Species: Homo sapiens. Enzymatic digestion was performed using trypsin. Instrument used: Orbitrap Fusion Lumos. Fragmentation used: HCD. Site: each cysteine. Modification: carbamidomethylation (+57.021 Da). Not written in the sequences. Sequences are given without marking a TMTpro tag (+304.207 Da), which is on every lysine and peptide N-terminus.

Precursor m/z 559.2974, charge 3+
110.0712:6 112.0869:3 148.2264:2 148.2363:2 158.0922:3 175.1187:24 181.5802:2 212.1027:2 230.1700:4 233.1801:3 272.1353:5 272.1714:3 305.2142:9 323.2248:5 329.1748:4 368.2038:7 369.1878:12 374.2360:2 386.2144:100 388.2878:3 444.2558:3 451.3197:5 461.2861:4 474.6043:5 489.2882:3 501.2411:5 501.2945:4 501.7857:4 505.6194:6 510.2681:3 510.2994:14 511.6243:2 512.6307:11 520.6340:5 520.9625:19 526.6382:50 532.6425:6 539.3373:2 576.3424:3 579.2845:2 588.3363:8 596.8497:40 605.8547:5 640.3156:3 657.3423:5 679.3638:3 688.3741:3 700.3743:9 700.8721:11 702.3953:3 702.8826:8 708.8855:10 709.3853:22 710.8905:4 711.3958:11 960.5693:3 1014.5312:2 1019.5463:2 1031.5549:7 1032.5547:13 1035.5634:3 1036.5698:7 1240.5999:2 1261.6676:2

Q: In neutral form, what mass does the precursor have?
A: Multiplying (m/z − 1.00728) by 3 gives a neutral mass of 1674.870 Da.

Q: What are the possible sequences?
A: S[Phospho]KDRDPNR [99%]

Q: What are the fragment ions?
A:
112.0869,imm R-NH3
158.0922,y1-NH3
175.1187,y1
212.1027,PN internal
272.1353,y2-NH3
305.2142,whole tag
329.1748,y5²⁺
368.2038,y3-H2O
369.1878,y3-NH3
386.2144,y3
461.2861,b3-H3PO4²⁺
501.2411,y4
526.6382,prec-H3PO4³⁺
539.3373,b4-H3PO4²⁺
596.8497,b5-H3PO4²⁺
640.3156,y5-NH3
657.3423,y5
702.3953,b7-H3PO4²⁺
1019.5463,b3